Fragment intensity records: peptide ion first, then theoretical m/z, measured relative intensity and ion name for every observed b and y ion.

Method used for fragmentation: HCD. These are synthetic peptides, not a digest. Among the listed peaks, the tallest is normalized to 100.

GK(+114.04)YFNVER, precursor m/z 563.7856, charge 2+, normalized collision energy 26
175.119	5	y1
300.167	21	b2
304.162	8	y2
403.230	6	y3
463.230	12	b3
517.273	15	y4
535.275	17	y7^2
610.298	5	b4
664.341	35	y5
724.341	1	b5
823.410	3	b6
827.405	100	y6
952.452	2	b7

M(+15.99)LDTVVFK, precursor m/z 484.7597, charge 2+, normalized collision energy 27
147.113	29	y1
261.127	19	b2
294.181	36	y2
376.154	6	b3
393.250	20	y3
477.201	4	b4
492.318	9	y4
576.270	4	b5
593.366	21	y5
675.338	4	b6
708.393	100	y6
821.477	29	y7

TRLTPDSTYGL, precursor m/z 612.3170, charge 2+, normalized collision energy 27
132.102	19	y1
189.123	64	y2
258.156	3	b2
342.687	2	b6^2
352.187	28	y3
371.240	3	b3
386.203	2	b7^2
436.727	10	b8^2
453.234	3	y4
472.288	43	b4
518.259	6	b9^2
540.266	2	y5
546.770	18	b10^2
684.367	18	b6
752.346	22	y7
771.400	15	b7
853.394	1	y8
872.447	100	b8
1035.510	68	b9
1092.532	33	b10

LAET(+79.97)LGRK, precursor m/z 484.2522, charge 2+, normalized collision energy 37
147.113	12	y1
185.128	100	b2
237.163	5	y4^2
303.214	4	y2
314.171	7	b3
360.235	89	y3
427.710	15	y7^2
473.319	71	y4
854.413	16	y7

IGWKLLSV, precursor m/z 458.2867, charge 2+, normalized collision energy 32
118.086	44	y1
171.113	41	b2
205.118	85	y2
318.202	4	y3
357.192	11	b3
431.286	4	y4
485.287	91	b4
559.381	37	y5
598.371	100	b5
711.455	24	b6
745.461	29	y6
798.487	16	b7
802.482	75	y7

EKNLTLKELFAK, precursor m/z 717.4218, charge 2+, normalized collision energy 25
147.113	32	y1
218.150	36	y2
258.145	21	b2
365.218	32	y3
478.302	20	y4
588.853	14	y10^2
607.345	32	y5
652.900	35	y11^2
827.499	12	b7
956.541	12	b8
1176.699	100	y10
1216.694	27	b10
1287.731	19	b11